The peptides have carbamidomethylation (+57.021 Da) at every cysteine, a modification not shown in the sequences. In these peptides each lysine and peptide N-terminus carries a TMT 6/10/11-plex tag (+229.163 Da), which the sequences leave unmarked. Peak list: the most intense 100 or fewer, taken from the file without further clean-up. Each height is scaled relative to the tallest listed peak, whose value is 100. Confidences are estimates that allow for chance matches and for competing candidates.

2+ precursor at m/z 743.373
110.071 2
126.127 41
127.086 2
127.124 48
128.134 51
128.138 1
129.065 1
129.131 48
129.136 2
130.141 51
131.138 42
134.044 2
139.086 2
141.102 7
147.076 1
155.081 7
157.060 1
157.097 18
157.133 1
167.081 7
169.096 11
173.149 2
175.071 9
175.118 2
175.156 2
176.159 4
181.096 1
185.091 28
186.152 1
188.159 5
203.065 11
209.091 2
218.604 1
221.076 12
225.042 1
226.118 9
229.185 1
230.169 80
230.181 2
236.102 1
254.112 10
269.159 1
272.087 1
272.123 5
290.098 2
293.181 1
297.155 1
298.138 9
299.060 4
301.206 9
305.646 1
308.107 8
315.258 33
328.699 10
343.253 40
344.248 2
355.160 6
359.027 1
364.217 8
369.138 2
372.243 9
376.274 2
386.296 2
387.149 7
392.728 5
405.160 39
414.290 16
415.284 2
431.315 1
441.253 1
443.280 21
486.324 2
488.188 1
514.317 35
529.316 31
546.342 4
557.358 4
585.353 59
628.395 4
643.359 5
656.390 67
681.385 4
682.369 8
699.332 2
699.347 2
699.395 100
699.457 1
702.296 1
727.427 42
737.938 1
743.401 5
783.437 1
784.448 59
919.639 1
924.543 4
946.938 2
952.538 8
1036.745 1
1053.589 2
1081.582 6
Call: AAAAAAAGPAEPSSD
Assignment confidence: firm
Runners-up: none close
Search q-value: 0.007
Protein: Uncharacterized protein (CHLRE_09g389150v5, A0A2K3DDM6)
Protein positions: 432-446
Specificity: one end was not made by the enzyme
Labelled peaks:
reporter ion 126.127
internal GP-CO 127.086
reporter ion 127.124
reporter ion 128.134
reporter ion 128.138
internal AG 129.065
reporter ion 129.131
reporter ion 129.136
reporter ion 130.141
reporter ion 131.138
y1 134.044
internal PA-CO 141.102
internal SS-CO 147.076
internal GP 155.081
internal SS-H2O 157.060
internal PS-CO 157.097
internal PS-H2O 167.081
internal PA 169.096
internal SS 175.071
internal PS 185.091
y2-H2O 203.065
y2 221.076
internal AGP 226.118
tag ion 230.169
internal PSS-H2O 254.112
internal PSS 272.123
y3-H2O 290.098
internal AAGP 297.155
internal PAE 298.138
b1 301.206
y3 308.107
a2 344.248
internal GPAE 355.160
b2 372.243
y4-H2O 387.149
y4 405.160
a3 415.284
b3 443.280
a4 486.324
b4 514.317
a5 557.358
b5 585.353
a6 628.395
b6 656.390
y7 702.296
b7 727.427
b8 784.448
a10 924.543
b10 952.538
a11 1053.589
b11 1081.582

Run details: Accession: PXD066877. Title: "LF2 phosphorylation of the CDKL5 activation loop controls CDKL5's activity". The sample was prepared from Chlamydomonas reinhardtii. Sample conditions: method: TMT 6-plex, Q Exactive Plus. Digestion: trypsin. Peptide fragmentation: HCD.